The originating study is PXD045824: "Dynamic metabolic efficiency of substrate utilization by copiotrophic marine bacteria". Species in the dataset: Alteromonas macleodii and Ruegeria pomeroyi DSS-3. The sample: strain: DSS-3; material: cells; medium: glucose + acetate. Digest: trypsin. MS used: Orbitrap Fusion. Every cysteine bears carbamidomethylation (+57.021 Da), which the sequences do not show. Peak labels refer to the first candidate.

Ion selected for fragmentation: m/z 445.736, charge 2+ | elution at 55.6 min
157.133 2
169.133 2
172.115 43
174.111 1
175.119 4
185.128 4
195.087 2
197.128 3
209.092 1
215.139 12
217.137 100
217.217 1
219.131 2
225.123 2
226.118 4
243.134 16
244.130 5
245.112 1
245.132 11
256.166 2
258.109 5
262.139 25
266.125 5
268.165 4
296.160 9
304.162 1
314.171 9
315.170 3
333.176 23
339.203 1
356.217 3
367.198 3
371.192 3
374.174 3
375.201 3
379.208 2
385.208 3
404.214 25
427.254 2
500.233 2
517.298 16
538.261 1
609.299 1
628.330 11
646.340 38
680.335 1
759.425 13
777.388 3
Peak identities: internal-LA-CO (157.133), internal-LA (185.128), internal-IE-CO (215.139), a2 (217.137), internal-IE-H2O (225.123), internal-IE (243.134), y2-H2O (244.130), y2-NH3 (245.112), b2 (245.132), internal-LAA (256.166), internal-AAD (258.109), y2 (262.139), internal-ELA-H2O (296.160), internal-ELA (314.171), y3 (333.176), internal-IEL (356.217), internal-LAAD (371.192), b3 (374.174), internal-ELAA (385.208), y4 (404.214), internal-IELA (427.254), y5 (517.298), y6-H2O (628.330), y6 (646.340), y7 (759.425)
ID: MIELAADK
How sure: 99%
Competing matches: nothing close
Mods: none
Chemical formula: C38H67N9O13S
Monoisotopic mass: 889.4579 Da
Share of listed intensity explained: 79%
Bonds covered: 6 of 7
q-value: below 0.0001
Protein: Manganese ABC transporter, ATP-binding protein (sitB, Q5LN47)
Position in protein: 1-8
Taxon: Ruegeria pomeroyi
Neutral mass: 889.457 Da
Order not shown by the fragments: D7-K8
Further peaks fit a co-eluting peptide: AGHLPCVEHPAAYAER, charge 4, m/z 445.22; its peaks: y1 (175.119), b3 (266.125), y2 (304.162), y3 (375.201), b4 (379.208), y4 (538.261), y5 (609.299), y6 (680.335), y7 (777.388)